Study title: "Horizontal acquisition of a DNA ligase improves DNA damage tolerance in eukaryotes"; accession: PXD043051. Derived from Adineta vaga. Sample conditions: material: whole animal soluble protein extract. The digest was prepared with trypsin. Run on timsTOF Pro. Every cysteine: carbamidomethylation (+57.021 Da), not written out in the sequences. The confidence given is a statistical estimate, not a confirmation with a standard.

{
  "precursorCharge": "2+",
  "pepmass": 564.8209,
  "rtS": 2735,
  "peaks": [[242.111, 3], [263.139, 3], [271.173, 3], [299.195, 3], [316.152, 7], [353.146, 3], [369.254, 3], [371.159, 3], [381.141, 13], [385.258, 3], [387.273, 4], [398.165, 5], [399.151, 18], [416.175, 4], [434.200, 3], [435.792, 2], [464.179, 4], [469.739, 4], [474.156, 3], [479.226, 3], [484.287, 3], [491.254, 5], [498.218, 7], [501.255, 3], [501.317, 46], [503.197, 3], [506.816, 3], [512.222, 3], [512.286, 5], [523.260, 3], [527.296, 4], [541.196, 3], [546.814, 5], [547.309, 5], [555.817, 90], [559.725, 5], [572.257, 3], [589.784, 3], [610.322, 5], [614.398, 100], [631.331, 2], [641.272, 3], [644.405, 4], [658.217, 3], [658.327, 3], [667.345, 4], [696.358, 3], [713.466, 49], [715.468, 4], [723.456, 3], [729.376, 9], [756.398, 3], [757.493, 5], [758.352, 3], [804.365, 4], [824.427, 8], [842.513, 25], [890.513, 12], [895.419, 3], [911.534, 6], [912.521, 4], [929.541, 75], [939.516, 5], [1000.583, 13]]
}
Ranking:
1. QASEVLNVLR (prob. 99%)
Mods: none
Chemical formula: C48H85N15O16
Calculated mass: 1127.6299 Da
Error: -2.3 ppm
Intensity explained: 74%
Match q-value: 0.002
Observed mass: 1127.627 Da
Order not fixed by the main ion series: V8-R10
Peak identities: y5 = 614.398, precursor-H2O^2 = 555.817, y8 = 929.541, y6 = 713.466, y4 = 501.317, y7 = 842.513, b4-NH3 = 399.151, y9 = 1000.583, b8-NH3 = 824.427, b5-NH3 = 498.218, int(SEV) = 316.152, y8-H2O = 911.534, b4-H2O = 398.165, b6-H2O = 610.322, y8-NH3 = 912.521, y3 = 387.273, b4 = 416.175, y4-NH3 = 484.287, y5-NH3^2 = 299.195, y2-NH3 = 271.173